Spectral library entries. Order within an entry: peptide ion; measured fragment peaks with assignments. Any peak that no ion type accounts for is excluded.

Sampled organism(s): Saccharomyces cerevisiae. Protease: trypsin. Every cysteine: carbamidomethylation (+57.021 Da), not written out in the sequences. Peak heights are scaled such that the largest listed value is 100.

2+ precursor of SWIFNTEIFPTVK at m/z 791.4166
147.1122  6 y1
246.1233  55 a2
246.1817  6 y2
274.1184  100 b2
387.2025  12 b3
444.2822  62 y4
591.3474  21 y5
704.4355  8 y6
934.5147  12 y8
1048.5741  15 y9
1195.6436  19 y10
1196.6378  23 y10 13C
Confidence: confident, 99%

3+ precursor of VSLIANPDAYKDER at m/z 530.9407
159.1123  21 a2
175.1184  18 y1
187.1072  22 b2
282.1808  24 b3-H2O
284.1238  19 int PDA
304.1610  60 y2
314.2082  12 int SLI
497.2360  60 y8++
554.2574  19 y9++
589.7753  28 y10++
710.3454  13 y5
781.3867  32 y6
896.4102  13 y7
993.4634  100 y8
1107.5110  24 y9
1178.5494  29 y10
Confidence: confident, 99%

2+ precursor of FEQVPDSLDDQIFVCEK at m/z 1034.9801
185.0930  5 int PD-CO
200.1387  20 int QV-CO
213.0856  12 int PD
228.1338  8 int QV
240.0979  7 int EQ-H2O
249.1230  35 a2
258.1087  9 int EQ
277.1177  51 b2
300.1189  8 int PDS
377.1797  9 a3
405.1767  100 b3
436.1869  32 y3
504.2450  9 b4
528.2325  15 int PDSLD
535.2553  17 y4
643.2607  14 int PDSLDD
682.3219  34 y5
795.4020  7 y6
923.4653  7 y7
1031.4595  15 b9
1038.4935  12 y8
1153.5201  9 y9
1353.6465  17 y11
1565.7137  67 y13
Confidence: confident, 99%